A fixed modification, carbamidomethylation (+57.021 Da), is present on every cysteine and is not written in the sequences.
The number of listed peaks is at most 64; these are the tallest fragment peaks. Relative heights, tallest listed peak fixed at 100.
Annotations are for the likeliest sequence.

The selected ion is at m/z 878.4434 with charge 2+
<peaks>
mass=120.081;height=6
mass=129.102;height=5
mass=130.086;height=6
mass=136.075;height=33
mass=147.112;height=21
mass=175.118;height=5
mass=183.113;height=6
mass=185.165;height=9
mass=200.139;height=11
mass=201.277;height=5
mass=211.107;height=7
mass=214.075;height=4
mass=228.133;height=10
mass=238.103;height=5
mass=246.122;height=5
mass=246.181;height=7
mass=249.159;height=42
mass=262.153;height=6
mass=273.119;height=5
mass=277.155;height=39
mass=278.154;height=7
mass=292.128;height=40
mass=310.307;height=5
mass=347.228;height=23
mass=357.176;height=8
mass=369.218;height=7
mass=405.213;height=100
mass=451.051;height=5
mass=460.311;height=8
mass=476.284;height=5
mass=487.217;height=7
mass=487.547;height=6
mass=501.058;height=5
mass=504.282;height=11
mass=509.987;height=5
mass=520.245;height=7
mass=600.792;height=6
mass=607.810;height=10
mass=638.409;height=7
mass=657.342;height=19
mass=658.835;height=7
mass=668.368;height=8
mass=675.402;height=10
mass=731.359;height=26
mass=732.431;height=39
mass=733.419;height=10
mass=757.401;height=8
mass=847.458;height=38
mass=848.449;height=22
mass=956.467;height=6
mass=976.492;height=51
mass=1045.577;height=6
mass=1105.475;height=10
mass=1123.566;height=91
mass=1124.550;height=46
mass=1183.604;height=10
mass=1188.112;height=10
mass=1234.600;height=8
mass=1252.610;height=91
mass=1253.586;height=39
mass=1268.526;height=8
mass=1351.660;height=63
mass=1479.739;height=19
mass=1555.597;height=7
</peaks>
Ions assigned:
- y1, 147.112
- y2, 246.181
- y3, 347.228
- y4, 460.311
- y6, 675.402
- y7, 732.431
- y8, 847.458
- y9, 976.492
- y10, 1123.566
- y11, 1252.610
- y12, 1351.660
- y13, 1479.739
- b2, 277.155
- b3, 405.213
- b4, 504.282
- y1-H2O, 129.102
- y1-NH3, 130.086
- y11-H2O, 1234.600
- y13-H2O^2, 731.359
- a2, 249.159
- a4, 476.284
- QV-CO internal, 200.139
- QV internal, 228.133
- GSQ internal, 273.119
- YQ internal, 292.128
- QVE internal, 357.176
- immonium F, 120.081
- immonium Y, 136.075
Proposed sequence: IYQVEFEDGSQLTVK
Estimated probability: 99%
Modifications: none; Precursor error: -0.2 ppm; Explained intensity: 70%; Bond coverage: 12 of 14; Protein's organism: Homo sapiens

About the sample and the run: Sample: Homo sapiens. Peptides were fragmented with HCD.